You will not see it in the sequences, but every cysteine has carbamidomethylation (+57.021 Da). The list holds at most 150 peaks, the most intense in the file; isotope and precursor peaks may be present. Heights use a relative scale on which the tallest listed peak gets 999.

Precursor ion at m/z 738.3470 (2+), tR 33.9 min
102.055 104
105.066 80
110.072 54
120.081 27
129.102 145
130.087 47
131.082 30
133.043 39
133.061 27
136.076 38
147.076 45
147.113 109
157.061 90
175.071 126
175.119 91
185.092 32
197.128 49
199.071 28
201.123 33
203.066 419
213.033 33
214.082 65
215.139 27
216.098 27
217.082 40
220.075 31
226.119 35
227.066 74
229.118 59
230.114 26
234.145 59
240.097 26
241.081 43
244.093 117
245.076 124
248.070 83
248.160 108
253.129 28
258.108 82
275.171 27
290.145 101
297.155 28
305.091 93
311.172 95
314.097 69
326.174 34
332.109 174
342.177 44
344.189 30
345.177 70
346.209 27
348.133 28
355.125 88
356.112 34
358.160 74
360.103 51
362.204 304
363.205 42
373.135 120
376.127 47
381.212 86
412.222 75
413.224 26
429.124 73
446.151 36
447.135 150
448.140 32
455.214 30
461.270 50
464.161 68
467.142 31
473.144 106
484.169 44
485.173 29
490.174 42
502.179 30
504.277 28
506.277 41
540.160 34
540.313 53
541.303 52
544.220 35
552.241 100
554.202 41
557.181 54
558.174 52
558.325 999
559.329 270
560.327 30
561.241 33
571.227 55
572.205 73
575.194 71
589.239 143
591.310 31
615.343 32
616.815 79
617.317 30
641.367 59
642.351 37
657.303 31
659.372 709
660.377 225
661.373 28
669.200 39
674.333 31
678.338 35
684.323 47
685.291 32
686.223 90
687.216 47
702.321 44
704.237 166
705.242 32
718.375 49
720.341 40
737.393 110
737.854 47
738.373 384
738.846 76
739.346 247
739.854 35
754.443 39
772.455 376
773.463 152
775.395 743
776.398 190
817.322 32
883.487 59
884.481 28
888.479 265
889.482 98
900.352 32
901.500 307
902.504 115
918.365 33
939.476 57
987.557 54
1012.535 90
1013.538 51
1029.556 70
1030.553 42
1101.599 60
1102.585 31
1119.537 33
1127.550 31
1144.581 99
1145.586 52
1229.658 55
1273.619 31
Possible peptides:
  SDEDQEITPVNTK, 0.99
Mods: none | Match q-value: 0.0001 | Residues whose order the peaks leave open: S1-D2
Ions assigned: 147.113 = y1 | 248.160 = y2 | 362.204 = y3 | 461.270 = y4 | 558.325 = y5 | 659.372 = y6 | 772.455 = y7 | 901.500 = y8 | 1029.556 = y9 | 1144.581 = y10 | 1273.619 = y11 | 203.066 = b2 | 332.109 = b3 | 447.135 = b4 | 575.194 = b5 | 704.237 = b6 | 817.322 = b7 | 918.365 = b8 | 129.102 = y1-H2O | 130.087 = y1-NH3 | 344.189 = y3-H2O | 345.177 = y3-NH3 | 540.313 = y5-H2O | 541.303 = y5-NH3 | 641.367 = y6-H2O | 642.351 = y6-NH3 | 754.443 = y7-H2O | 883.487 = y8-H2O | 1012.535 = y9-NH3 | 506.277 = y9-H2O²⁺ | 1127.550 = y10-NH3 | 314.097 = b3-H2O | 429.124 = b4-H2O | 557.181 = b5-H2O | 686.223 = b6-H2O | 687.216 = b6-NH3 | 900.352 = b8-H2O | 175.071 = a2 | 197.128 = internal PV | 215.139 = internal IT | 216.098 = internal NT | 217.082 = internal DE-CO | 227.066 = internal DE-H2O | 230.114 = internal QE-CO | 240.097 = internal QE-H2O | 244.093 = internal DQ | 245.076 = internal DE | 258.108 = internal QE | 311.172 = internal PVN | 355.125 = internal EDQ-H2O | 360.103 = internal DED | 373.135 = internal EDQ | 502.179 = internal EDQE | 102.055 = immonium E | 363.205 = y3 isotope | 448.140 = b4 isotope | 559.329 = y5 isotope | 660.377 = y6 isotope | 705.242 = b6 isotope | 773.463 = y7 isotope | 902.504 = y8 isotope | 1013.538 = y9-NH3 isotope | 1030.553 = y9 isotope | 1145.586 = y10 isotope

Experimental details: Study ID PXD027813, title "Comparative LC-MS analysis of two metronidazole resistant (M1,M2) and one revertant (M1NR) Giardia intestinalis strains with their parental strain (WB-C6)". organism=Giardia lamblia ATCC 50803. Recorded for this sample: material: trophozoite cells; medium: TYI-S-33; strain: WB-C6; genotype: parental, metronidazole sensitive. The enzyme used for digestion was trypsin. Tandem mass spectra were obtained on Q Exactive Plus by means of HCD fragmentation.